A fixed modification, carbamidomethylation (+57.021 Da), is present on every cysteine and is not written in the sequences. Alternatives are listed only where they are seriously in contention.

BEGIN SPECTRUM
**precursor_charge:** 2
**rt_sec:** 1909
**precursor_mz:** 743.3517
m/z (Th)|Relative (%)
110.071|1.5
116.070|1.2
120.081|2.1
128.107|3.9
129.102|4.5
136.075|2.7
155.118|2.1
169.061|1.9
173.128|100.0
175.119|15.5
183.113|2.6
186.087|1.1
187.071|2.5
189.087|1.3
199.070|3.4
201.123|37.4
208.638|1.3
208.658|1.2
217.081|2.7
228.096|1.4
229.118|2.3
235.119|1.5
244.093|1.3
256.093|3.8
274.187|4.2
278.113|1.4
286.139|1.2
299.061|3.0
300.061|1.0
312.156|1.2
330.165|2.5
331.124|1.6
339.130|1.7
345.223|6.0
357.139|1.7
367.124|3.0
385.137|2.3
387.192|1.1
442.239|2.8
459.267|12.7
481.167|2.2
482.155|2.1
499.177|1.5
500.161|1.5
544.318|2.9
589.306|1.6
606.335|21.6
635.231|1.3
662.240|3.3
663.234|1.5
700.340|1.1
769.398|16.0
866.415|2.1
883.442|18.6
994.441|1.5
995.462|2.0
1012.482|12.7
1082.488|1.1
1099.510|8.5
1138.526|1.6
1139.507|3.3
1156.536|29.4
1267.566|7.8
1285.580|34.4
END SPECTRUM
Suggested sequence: TVEGSENYFNAVR
Est. probability: 0.99
Other contenders: n/a
Calculated monoisotopic mass: 1484.6896 Da
Precursor error: -0.5 ppm
Matched intensity: 87%
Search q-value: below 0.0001
Precursor neutral mass: 1484.689 Da
Peaks accounted for:
ion	m/z
imm. F	120.08
imm. Y	136.08
internal EG-H2O	169.06
a2	173.13
y1	175.12
b2-H2O	183.11
internal NA	186.09
internal EG	187.07
internal SE-CO	189.09
internal SE-H2O	199.07
b2	201.12
internal SE	217.08
internal VE	229.12
internal EN	244.09
y2	274.19
internal NY	278.11
internal VEG	286.14
b3-H2O	312.16
b3	330.17
internal SEN	331.12
y3	345.22
y4-NH3	442.24
y4	459.27
y5-NH3	589.31
y5	606.34
y6	769.40
y7-NH3	866.42
y7	883.44
y8-NH3	995.46
y8	1012.48
y9-NH3	1082.49
y9	1099.51
y10-H2O	1138.53
y10-NH3	1139.51
y10	1156.54
y11-H2O	1267.57
y11	1285.58

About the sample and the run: Proteolysis: trypsin. Acquired on Q Exactive with HCD.